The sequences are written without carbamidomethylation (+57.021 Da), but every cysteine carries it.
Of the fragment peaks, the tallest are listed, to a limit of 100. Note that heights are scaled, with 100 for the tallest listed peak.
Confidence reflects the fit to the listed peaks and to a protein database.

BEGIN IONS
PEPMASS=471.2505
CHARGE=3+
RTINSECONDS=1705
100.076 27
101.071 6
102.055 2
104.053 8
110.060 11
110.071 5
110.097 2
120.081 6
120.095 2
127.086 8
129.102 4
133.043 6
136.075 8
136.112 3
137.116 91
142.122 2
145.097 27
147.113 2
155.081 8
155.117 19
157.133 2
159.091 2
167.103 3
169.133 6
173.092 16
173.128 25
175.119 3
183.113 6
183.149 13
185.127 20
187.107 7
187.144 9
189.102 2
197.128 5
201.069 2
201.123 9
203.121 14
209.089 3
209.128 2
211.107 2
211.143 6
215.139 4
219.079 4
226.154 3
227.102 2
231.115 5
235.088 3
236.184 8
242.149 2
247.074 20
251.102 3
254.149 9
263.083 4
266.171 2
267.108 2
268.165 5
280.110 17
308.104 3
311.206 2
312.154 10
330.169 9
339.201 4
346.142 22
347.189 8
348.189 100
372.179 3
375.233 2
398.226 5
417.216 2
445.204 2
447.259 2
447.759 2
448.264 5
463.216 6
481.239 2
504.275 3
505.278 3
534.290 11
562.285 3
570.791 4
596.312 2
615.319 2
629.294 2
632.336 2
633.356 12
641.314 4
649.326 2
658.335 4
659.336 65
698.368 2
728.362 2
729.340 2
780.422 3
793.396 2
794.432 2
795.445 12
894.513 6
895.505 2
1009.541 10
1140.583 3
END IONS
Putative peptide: ATVMDVK[Label:13C(6)15N(2)]PVDYR[Label:13C(6)15N(4)]
Certainty: very high, 99%
Mods: a heavy SILAC label on K7 and a heavy SILAC label on R12
Elemental formula: C49[13C]12H100N10[15N]6O19S
Mass error: +0.0 ppm
Share of listed intensity explained: 43%
Organism: Homo sapiens
Precursor neutral mass: 1410.730 Da
Order taken from the database: A1-T2
Ion assignments: y2+ = 348.189; y5+ = 659.336; a2+ = 145.097; internal-VMD = 346.142; y1+ = 185.127; b2+ = 173.092; y6+ = 795.445; y8+ = 1009.541; internal-PVD = 312.154; y5++ = 330.169; b3-H2O+ = 254.149; immonium Y = 136.075; b2-H2O+ = 155.081; immonium M = 104.053; y7+ = 894.513; y3+ = 463.216; y6++ = 398.226; internal-DVK[Label:13C(6)15N(2)]P = 448.264; y9++ = 570.791; y8++ = 505.278; y4+ = 562.285; y9+ = 1140.583; y3-H2O+ = 445.204; b8-NH3++ = 417.216; y7++ = 447.759

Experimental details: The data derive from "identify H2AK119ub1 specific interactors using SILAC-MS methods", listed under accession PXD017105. Source organism: Homo sapiens. Sample conditions: strain: HEK293T; material: nuclear extract pull-down; extract: mononucleosome pull-down, in-gel digest; bait: H2AK119ub1 mononucleosome and unmodified H2A mononucleosome mixed. The proteins underwent trypsin digestion. Data were collected with HCD fragmentation on Q Exactive.